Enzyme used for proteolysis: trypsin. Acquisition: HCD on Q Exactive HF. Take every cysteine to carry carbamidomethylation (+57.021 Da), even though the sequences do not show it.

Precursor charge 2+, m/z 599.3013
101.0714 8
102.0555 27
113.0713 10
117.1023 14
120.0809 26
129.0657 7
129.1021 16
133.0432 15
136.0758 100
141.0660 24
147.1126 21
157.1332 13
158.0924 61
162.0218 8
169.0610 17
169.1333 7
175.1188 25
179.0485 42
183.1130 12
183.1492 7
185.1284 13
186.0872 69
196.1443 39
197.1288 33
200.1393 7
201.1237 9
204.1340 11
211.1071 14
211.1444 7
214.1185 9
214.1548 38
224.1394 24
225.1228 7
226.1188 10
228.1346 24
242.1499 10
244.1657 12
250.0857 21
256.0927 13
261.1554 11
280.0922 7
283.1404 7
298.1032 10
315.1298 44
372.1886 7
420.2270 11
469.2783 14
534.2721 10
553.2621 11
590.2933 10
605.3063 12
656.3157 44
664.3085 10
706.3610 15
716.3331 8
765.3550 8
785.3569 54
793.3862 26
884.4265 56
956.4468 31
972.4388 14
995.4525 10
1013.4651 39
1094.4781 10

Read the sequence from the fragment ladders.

A precursor at m/z 599.3013 with charge 2+ means a neutral mass of 1196.588 Da.

y-ion series, C-terminus onward, starting at 19.018 (water plus a proton):
y1 147.1126: +128.0948 = K
y3 420.2270: +273.1144 = a gap consistent with C(+57.02) + L/I, or S + W
y4 534.2721: +114.0451 = N
y5 605.3063: +71.0342 = A
y6 706.3610: +101.0547 = T
y7 793.3862: +87.0252 = S
y8 956.4468: +163.0606 = Y
Going from the last y ion to the whole peptide (MH+): 241.15 = a gap consistent with L/I + Q

These singly charged ions give only part of the sequence: [gap 241.15]YSTAN[gap 273.1144]K.

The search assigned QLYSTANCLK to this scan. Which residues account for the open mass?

241.15 = QL (calculated 241.143)
273.1144 = C[Carbamidomethyl]L (calculated 273.115)
Total: 1196.586 Da calculated, 1196.588 Da from the precursor.

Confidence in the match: 99%
Assigned peaks: 147.1126 y1 | 420.2270 y3 | 534.2721 y4 | 605.3063 y5 | 706.3610 y6 | 793.3862 y7 | 956.4468 y8 | 242.1499 b2 | 129.1021 y1-H2O | 224.1394 b2-H2O | 225.1228 b2-NH3 | 101.0714 a1 | 214.1548 a2 | 590.2933 parent-H2O^2+ | 133.0432 imm C(cam) | 136.0758 imm Y
Likely interfering peptide: NAEVEGNFYR, 2+, precursor 599.78. Ions: 175.1188 y1 | 186.0872 b2 | 315.1298 b3 | 656.3157 y5 | 785.3569 y6 | 884.4265 y7 | 1013.4651 y8